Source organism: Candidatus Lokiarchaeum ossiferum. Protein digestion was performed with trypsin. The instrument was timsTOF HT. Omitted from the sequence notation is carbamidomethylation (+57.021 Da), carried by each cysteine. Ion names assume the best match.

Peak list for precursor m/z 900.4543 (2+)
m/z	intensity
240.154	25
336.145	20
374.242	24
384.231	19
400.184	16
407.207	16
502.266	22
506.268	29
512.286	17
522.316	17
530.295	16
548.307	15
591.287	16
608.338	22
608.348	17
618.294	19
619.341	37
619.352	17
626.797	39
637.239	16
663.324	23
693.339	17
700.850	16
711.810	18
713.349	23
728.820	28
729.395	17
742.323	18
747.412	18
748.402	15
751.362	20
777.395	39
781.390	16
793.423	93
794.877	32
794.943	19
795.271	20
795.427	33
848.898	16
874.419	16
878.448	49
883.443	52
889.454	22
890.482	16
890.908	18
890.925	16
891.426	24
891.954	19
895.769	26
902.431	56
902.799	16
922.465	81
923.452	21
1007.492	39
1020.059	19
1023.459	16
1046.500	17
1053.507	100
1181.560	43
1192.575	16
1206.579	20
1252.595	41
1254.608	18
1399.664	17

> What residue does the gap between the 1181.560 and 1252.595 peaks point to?
The peaks are 71.035 apart, matching alanine (A) with residue mass 71.037.

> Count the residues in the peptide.
16 residues.

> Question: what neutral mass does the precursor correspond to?
Mass (neutral) 1798.894 Da, computed as (m/z − 1.00728) × 2.

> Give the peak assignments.
374.242 -> y3, 530.295 -> b5-H2O, 548.307 -> b5, 591.287 -> y10 2+, 608.338 -> y5, 618.294 -> y11-NH3 2+, 619.341 -> b6, 626.797 -> y11 2+, 729.395 -> b7-H2O, 747.412 -> b7, 793.423 -> y7, 878.448 -> b8, 891.954 -> p-NH3 2+, 922.465 -> y8, 1007.492 -> b9, 1046.500 -> b10-H2O, 1053.507 -> y9, 1181.560 -> y10, 1192.575 -> b11, 1252.595 -> y11, 1399.664 -> y12

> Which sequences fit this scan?
IVSTFAQMEGQSFQVK
Match confidence: very strong

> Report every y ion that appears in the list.
y3, y5, y7, y8, y9, y10, y11 and y12.

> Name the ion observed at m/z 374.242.
It is y3 at m/z 374.242: the last 3 residues (QVK), charge 1+.

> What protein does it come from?
Phosphoglucosamine mutase (NEF87_000719, A0ABY6HPE6), residues 502 to 517.